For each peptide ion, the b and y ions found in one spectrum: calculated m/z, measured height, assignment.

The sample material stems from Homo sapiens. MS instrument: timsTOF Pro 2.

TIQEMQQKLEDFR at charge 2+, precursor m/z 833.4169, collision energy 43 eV
```text
[566.257]=100 y4
[807.436]=98 y6
[322.187]=65 y2
[935.495]=63 y7
[472.240]=60 b4
[215.139]=59 b2
[437.214]=52 y3
[1100.577]=49 b9
[1194.594]=48 y9
[679.341]=47 y5
[859.398]=43 b7
[1323.636]=42 y10
[603.281]=40 b5
[1063.553]=34 y8
[343.198]=32 b3
[987.493]=27 b8
[1451.695]=26 y11
[1229.620]=22 b10
[1344.646]=18 b11
[731.339]=5 b6
```

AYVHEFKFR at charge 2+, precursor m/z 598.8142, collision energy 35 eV
```text
[726.393]=100 y5
[450.282]=90 y3
[334.176]=89 b3
[863.452]=84 y6
[600.278]=78 b5
[962.521]=71 y7
[597.351]=70 y4
[747.346]=70 b6
[1125.584]=48 y8
[322.187]=28 y2
[471.235]=11 b4
```

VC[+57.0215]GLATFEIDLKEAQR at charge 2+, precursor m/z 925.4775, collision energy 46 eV
```text
[503.257]=100 y4
[744.436]=99 y6
[1349.706]=93 y11
[749.365]=74 b7
[1248.658]=72 y10
[374.215]=69 y3
[501.249]=68 b5
[631.352]=62 y5
[859.463]=60 y7
[972.547]=55 y8
[303.178]=47 y2
[602.297]=47 b6
[260.106]=44 b2
[878.408]=41 b8
[1476.740]=41 b13
[430.212]=38 b4
[317.128]=37 b3
[1101.590]=28 y9
[1590.849]=28 y14
[1106.519]=26 b10
[1420.743]=18 y12
```

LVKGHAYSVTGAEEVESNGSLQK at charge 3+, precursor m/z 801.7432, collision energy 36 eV
```text
[657.346]=100 b13(2+)
[721.867]=93 b14(2+)
[557.306]=85 b11(2+)
[592.825]=84 b12(2+)
[475.287]=81 y4
[532.309]=79 y5
[610.294]=79 y11(2+)
[528.795]=73 b10(2+)
[1090.537]=71 y10
[771.402]=64 b15(2+)
[862.427]=64 y8
[1219.580]=58 y11
[936.460]=47 b18(2+)
[674.323]=41 y13(2+)
[961.495]=37 y9
[1290.617]=12 y12
```

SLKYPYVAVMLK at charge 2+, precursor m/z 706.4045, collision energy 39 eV
```text
[920.527]=100 y8
[660.411]=39 y6
[851.466]=32 b7
[329.218]=31 b3
[561.343]=27 y5
[492.282]=26 b4
[260.197]=24 y2
[1152.612]=24 b10
[391.237]=22 y3
[1083.591]=20 y9
[1021.572]=17 b9
[922.503]=15 b8
[823.475]=12 y7
[490.306]=10 y4
[1211.686]=3 y10
```

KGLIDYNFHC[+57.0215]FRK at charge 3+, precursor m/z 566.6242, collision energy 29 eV
```text
[586.277]=100 y8(2+)
[610.313]=89 y4
[700.332]=79 y10(2+)
[412.292]=71 b4
[305.660]=63 y4(2+)
[690.382]=58 b6
[527.319]=57 b5
[504.745]=50 y7(2+)
[447.724]=49 y6(2+)
[756.874]=48 y11(2+)
[785.385]=44 y12(2+)
[747.372]=40 y5
[643.790]=40 y9(2+)
[804.425]=35 b7
[776.380]=34 b12(2+)
[450.282]=33 y3
[1008.483]=31 y7
[894.440]=26 y6
[1171.547]=25 y8
[1286.573]=22 y9
[951.493]=17 b8
[299.208]=15 b3
```

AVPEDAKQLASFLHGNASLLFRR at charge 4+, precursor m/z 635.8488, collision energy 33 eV
```text
[851.481]=100 y15(2+)
[478.288]=90 y3
[759.420]=63 y13(2+)
[642.370]=62 y11(2+)
[794.939]=59 y14(2+)
[585.828]=48 y10(2+)
[791.489]=46 y6
[976.569]=44 y8
[915.510]=32 y16(2+)
[1137.111]=7 y20(2+)
```

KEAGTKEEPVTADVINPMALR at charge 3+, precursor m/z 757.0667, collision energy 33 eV
```text
[728.370]=100 b14(2+)
[701.376]=82 y6
[587.333]=76 y5
[841.933]=68 b16(2+)
[678.836]=63 b13(2+)
[535.280]=62 b10(2+)
[814.460]=59 y7
[913.529]=59 y8
[763.406]=57 y14(2+)
[487.251]=51 b5
[1071.049]=50 y20(2+)
[615.346]=38 b6
[1099.593]=35 y10
[784.912]=34 b15(2+)
[1200.641]=26 y11
[1170.600]=22 b11
```